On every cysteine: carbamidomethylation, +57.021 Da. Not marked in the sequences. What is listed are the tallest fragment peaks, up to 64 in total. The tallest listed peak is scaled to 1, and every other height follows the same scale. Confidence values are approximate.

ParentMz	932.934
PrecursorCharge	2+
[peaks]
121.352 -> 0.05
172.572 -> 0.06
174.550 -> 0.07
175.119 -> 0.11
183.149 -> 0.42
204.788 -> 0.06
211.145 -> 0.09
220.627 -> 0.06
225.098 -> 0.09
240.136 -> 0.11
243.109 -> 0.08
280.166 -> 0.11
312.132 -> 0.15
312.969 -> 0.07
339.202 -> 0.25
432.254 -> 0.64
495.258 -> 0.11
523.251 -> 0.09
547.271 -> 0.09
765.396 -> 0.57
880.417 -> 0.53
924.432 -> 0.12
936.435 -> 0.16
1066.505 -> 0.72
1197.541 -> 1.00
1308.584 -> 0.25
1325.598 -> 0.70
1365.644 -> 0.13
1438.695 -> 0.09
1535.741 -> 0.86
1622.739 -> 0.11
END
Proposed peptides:
1) QNSPIQMWDAFDGSLR (0.99)
Modifications: none | Chemical formula: C81H121N23O26S | Share of listed intensity explained: 87% | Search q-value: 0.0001 | Precursor neutral mass: 1863.853 Da | Residues the ladder does not order: Q1-N2, A10-D12, G13-L15
Ion assignments:
1197.541	y10
1535.741	y13
1066.505	y9
1325.598	y11
432.254	y4
765.396	y7
880.417	y8
183.149	internal-PI-28
1308.584	y11-17
339.202	internal-PIQ
312.132	b3-18
924.432	p-17^2
1622.739	y14
175.119	y1
1438.695	y12
211.145	internal-PI
523.251	b5-17
225.098	b2-18
243.109	b2

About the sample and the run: Species listed for the study: Spodoptera frugiperda and Trichoplusia ni. Enzymatic digestion was performed using trypsin. Note that fragments of known charge are reported as if singly charged.